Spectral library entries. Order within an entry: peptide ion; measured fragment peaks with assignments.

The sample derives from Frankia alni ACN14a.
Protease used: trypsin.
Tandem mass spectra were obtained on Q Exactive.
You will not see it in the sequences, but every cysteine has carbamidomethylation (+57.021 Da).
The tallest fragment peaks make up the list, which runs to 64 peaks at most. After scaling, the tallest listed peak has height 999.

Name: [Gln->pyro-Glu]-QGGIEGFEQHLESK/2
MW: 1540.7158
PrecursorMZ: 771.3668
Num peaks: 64
110.072 114 immonium H
120.081 84 immonium F
129.102 184 y1-H2O
130.065 59
130.087 70 y1-NH3
136.076 50
143.118 280
147.113 108 y1
159.092 386
171.113 119
173.129 150
175.119 230
201.124 67
216.134 53 y2-H2O
228.135 93 internal GGI
234.145 318 y2
271.176 113
299.172 203
311.171 999 a4
327.203 74
339.166 335 b4
345.178 132 y3-H2O
357.177 49 internal GGIE
363.187 117 y3
370.247 106
385.208 64
398.240 138
418.242 94
468.208 79 b5
476.272 139 y4
525.231 122 b6
537.765 107 y9^2
593.279 90 y10-H2O^2
602.283 62 y10^2
613.331 188 y5
630.324 58
656.445 236
672.308 57
701.361 134
712.341 95
724.356 67 y6-NH3
741.391 88 y6
754.450 49
762.372 77
802.483 68
812.897 150
813.397 172
841.381 120
870.427 203 y7
870.915 60
918.938 213
930.543 150
962.454 137
970.436 61
1017.500 113 y8
1018.533 87
1045.564 388
1056.509 75 y9-H2O
1066.458 66 b10
1074.522 411 y9
1144.633 372
1185.560 97 y10-H2O
1203.565 160 y10
1308.587 85 b12
Probability correct: 99%

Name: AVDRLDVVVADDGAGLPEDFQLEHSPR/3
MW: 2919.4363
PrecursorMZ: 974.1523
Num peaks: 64
272.173 65 y2
302.132 65
342.130 56 internal PED
359.121 44 internal ADDG
359.203 94 y3
484.283 43 b9^2
496.264 90 y4
625.305 96 y5
663.341 62 b13^2
670.358 71 b6
677.824 461 y11^2
709.351 55
738.391 66 y6
742.418 103
756.901 60
769.422 110 b7
770.410 79
842.454 54
845.469 83
866.450 59 y7
868.489 270 b8
886.474 64
957.480 55
967.560 215 b9
968.525 108
1001.503 58
1013.518 112 y8
1014.508 69
1038.599 82 b10
1039.585 72
1052.555 51
1053.544 59
1070.557 66
1123.587 51
1124.594 60
1128.547 96 y9
1142.524 64
1153.621 100 b11
1157.603 72
1161.568 62
1169.629 48
1170.626 55
1223.677 46
1257.608 71
1258.591 44
1268.653 125 b12
1325.663 51 b13
1354.641 999 y11
1379.768 144
1380.769 191
1396.716 64 b14
1402.728 73
1403.728 98
1416.698 93 y26-NH3^2
1417.730 72
1418.786 117
1419.784 256
1420.789 274
1453.730 278 b15
1524.753 92 y13
1538.823 120 a16
1539.816 126 a16+i
1566.815 218 b16
1689.919 46
Probability correct: 99%